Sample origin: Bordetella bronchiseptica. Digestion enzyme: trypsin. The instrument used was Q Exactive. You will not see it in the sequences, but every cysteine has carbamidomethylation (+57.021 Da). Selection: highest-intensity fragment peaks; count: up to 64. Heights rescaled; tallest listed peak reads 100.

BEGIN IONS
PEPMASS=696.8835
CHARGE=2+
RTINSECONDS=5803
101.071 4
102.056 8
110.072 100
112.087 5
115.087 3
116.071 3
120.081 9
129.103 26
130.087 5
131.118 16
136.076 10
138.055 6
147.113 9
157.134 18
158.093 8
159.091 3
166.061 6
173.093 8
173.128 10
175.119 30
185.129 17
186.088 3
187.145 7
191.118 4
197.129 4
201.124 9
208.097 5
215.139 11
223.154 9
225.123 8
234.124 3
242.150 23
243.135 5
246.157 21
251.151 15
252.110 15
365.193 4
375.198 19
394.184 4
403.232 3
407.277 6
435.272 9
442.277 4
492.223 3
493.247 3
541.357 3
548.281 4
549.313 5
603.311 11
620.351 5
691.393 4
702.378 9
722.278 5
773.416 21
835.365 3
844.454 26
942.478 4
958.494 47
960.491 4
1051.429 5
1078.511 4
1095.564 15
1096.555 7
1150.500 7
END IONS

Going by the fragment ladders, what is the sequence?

The precursor sits at m/z 696.8835 with charge 2+, so the neutral mass is 1391.752 Da.

y ladder (C-terminus first), start = water + proton (19.018):
y1 175.119: +156.101 = R
y2 246.157: +71.038 = A
y3 375.198: +129.041 = E
y5 603.311: +228.113 = a gap, perhaps D + L/I, or E + V, or M + P
y6 702.378: +99.067 = V
y7 773.416: +71.038 = A
y8 844.454: +71.038 = A
y9 958.494: +114.040 = N
y10 1095.564: +137.070 = H
Interval from the last y ion to the full peptide (MH+): 297.20 = a stretch that the mass alone does not identify

Beginning at a proton (1.007), read the b ions from the N-terminus:
b2 185.129: +184.122 = a gap, perhaps A + L/I
b4 435.272: +250.143 = a gap, perhaps H + L/I
b5 549.313: +114.041 = N
b6 620.351: +71.038 = A
b7 691.393: +71.042 = A

Given the precursor mass, the b ion at 185.129 and the y ion at 1095.564 break bonds that are 113.07 apart: L/I

Reading, N- to C-terminus: (184.122 Da)LHNAAV(228.113 Da)EAR (unresolved stretches are given as masses). Any L could be I.

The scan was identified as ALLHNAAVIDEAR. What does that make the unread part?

184.122 Da is AL, whose residues add up to 184.121.
228.113 Da is ID, whose residues add up to 228.111.
Peptide mass: 1391.752 Da (calculated).

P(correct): 0.99
Annotation:
102.056 → Imm-E
110.072 → Imm-H
112.087 → Imm-R-NH3
157.134 → a2
158.093 → y1-NH3
175.119 → y1
185.129 → b2
186.088 → internal NA
223.154 → internal LH-CO
242.150 → internal AAV
246.157 → y2
251.151 → internal LH
252.110 → internal HN
365.193 → internal LHN
375.198 → y3
394.184 → internal HNAA
407.277 → a4
435.272 → b4
548.281 → y10^2
549.313 → b5
603.311 → y5
620.351 → b6
691.393 → b7
702.378 → y6
773.416 → y7
844.454 → y8
958.494 → y9
1095.564 → y10